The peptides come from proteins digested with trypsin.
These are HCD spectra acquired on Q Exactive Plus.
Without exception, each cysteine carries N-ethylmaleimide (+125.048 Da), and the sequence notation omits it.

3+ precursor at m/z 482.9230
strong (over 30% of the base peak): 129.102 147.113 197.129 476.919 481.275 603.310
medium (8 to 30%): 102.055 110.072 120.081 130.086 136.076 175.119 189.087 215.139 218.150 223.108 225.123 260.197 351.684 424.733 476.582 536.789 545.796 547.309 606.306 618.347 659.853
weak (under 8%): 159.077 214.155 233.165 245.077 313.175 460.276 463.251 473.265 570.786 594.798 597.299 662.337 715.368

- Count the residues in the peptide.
  13 residues long.

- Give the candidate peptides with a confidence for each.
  {"QLDELRQTSSAAK": 0.99}

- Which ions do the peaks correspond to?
  476.919  p-H2O³⁺
603.310  y11²⁺
129.102  y1-H2O
147.113  y1
481.275  y9²⁺
130.086  y1-NH3
102.055  Imm-E
659.853  y12²⁺
606.306  b11-H2O²⁺
545.796  y10²⁺
218.150  y2
424.733  y8²⁺
536.789  y10-H2O²⁺
189.087  internal TS
225.123  b2-NH3
463.251  y5
570.786  b10-H2O²⁺
214.155  a2
245.077  internal DE
594.798  y11-NH3²⁺
159.077  internal SA

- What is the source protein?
  Golgi microtubule-associated protein, isoform D (Gmap, A0A4D6K5M0), residues 229 to 241.

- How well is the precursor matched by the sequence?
  The computed m/z is 482.9231; the error is therefore -0.2 ppm.

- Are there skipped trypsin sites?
  n = 1; after R6.